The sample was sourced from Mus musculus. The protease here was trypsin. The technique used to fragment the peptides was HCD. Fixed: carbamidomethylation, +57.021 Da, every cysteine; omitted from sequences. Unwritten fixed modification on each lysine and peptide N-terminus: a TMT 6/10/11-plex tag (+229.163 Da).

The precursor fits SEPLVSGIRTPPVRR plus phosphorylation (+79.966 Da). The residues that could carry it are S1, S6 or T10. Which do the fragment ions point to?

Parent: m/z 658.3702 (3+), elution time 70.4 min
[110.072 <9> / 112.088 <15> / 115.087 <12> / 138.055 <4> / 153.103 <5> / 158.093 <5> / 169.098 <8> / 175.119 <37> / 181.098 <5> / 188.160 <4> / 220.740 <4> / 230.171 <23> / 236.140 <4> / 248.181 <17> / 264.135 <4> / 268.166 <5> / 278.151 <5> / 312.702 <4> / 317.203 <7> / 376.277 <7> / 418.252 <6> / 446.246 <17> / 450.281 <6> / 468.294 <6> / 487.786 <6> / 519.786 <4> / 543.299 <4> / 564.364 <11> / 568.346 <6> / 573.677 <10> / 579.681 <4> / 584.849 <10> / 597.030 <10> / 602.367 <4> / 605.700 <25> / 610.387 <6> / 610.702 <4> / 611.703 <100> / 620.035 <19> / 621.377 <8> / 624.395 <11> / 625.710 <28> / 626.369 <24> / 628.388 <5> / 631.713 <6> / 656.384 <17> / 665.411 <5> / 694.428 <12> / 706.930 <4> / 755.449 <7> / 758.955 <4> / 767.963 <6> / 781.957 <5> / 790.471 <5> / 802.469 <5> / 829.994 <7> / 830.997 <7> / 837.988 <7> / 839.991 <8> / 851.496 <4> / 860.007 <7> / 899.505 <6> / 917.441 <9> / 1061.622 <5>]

The modification is assigned to T10: SEPLVSGIRT(+79.97)PPVRR. b9^2+ at 584.849 and b7 at 899.505 will fit T10 but will not fit S6. The signal assigned to b2 at 446.246, b9^2+ at 584.849 and b4 at 656.384 is compatible with T10 and not with S1.

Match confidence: 99%
Assigned peaks: 112.088 = R-17 immonium | 158.093 = y1-17 | 175.119 = y1 | 230.171 = tag ion | 312.702 = y5^2+ | 317.203 = b1 | 418.252 = a2 | 446.246 = b2 | 450.281 = internal PPVR | 543.299 = b3 | 584.849 = b9^2+ | 624.395 = y5 | 625.710 = p-98^3+ | 626.369 = b10-98^2+ | 628.388 = a4 | 656.384 = b4 | 755.449 = b5 | 899.505 = b7